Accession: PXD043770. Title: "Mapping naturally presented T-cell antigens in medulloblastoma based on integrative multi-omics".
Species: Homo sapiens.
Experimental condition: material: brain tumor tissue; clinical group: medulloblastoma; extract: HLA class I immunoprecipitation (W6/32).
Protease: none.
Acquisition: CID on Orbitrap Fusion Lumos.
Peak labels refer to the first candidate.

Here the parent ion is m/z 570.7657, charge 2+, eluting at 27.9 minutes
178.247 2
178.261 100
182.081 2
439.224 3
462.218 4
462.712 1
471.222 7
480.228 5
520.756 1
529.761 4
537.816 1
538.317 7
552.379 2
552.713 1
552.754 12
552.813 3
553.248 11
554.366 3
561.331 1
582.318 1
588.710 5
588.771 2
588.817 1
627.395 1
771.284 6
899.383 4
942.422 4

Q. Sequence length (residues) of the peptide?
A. It has 9 residues.

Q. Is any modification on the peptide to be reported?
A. Yes, it has oxidation on M6.

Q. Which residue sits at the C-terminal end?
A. That is tyrosine (Y).

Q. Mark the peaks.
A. y1 +Y (182.081), y6 (771.284), y7 +K (899.383), b5 (582.318), b8^2+ +M(ox)ET (480.228), b8-NH3 (942.422), b8-H2O^2+ (471.222)

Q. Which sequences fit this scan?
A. QIKPDM(ox)ETY 99%

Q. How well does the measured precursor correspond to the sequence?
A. Calculated m/z: 570.7657; error: 0.0 ppm.

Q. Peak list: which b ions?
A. b5 and b8.